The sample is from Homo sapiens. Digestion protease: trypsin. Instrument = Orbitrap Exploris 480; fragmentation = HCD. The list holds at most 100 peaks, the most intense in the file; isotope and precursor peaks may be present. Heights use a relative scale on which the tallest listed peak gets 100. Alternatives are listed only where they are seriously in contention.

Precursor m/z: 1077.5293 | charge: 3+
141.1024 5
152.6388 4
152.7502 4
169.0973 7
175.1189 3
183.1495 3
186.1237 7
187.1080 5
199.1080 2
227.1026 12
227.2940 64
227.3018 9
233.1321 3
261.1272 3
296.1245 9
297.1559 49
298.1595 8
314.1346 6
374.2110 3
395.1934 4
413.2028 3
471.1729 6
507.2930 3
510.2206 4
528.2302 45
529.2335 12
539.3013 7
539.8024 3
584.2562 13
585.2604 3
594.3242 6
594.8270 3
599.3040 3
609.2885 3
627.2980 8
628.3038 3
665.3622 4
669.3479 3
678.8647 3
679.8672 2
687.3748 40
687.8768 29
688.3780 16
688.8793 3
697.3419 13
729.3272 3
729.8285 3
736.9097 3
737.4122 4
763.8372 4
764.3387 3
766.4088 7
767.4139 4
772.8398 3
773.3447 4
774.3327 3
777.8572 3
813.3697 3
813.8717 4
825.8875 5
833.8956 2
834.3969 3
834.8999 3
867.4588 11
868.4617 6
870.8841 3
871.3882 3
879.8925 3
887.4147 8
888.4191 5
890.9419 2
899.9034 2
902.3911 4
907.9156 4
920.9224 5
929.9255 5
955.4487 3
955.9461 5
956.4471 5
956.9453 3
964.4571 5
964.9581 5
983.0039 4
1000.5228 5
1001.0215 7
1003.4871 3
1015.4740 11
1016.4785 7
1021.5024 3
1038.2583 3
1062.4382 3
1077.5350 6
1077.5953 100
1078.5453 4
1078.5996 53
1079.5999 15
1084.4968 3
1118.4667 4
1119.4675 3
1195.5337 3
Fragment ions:
175.1189: y1
665.3622: y5
766.4088: y6
867.4588: y7
539.3013: y9²⁺
687.3748: y12²⁺
736.9097: y13²⁺
1000.5228: y18²⁺
584.2562: b5
697.3419: b6
887.4147: b7
1015.4740: b8
594.3242: y10-H2O²⁺
678.8647: y12-NH3²⁺
1084.4968: b9-H2O
183.1495: a2
669.3479: a6
1077.5350: prec³⁺
296.1245: int SEP-H2O
297.1559: int PAQ
314.1346: int SEP
413.2028: int PESV
471.1729: int PEDE
507.2930: int PAQPI
528.2302: int PESVD
627.2980: int PESVDV
774.3327: int PEDEIW(kyn)
298.1595: int PAQ M+1
529.2335: int PESVD M+1
539.8024: y9²⁺ M+1
585.2604: b5 M+1
594.8270: y10-H2O²⁺ M+1
628.3038: int PESVDV M+1
687.8768: y12²⁺ M+1
688.3780: y12²⁺ M+2
688.8793: y12²⁺ M+3
737.4122: y13²⁺ M+1
767.4139: y6 M+1
868.4617: y7 M+1
888.4191: b7 M+1
1001.0215: y18²⁺ M+1
1016.4785: b8 M+1
Rank 1: IPEDEIW(kyn)QSEPESVDVPAQPITTTFLER
P(correct): 0.90
PTMs: oxidation to kynurenine on W7 | Chemical formula: C143H220N34O51 | Precursor error: -0.2 ppm | Explained intensity: 47% | Bond coverage: 12 of 27 | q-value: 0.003 | Protein: Amine oxidase [flavin-containing] B (MAOB, P27338) | Position in protein: 457-484 | Species: Homo sapiens | Neutral mass: 3229.566 Da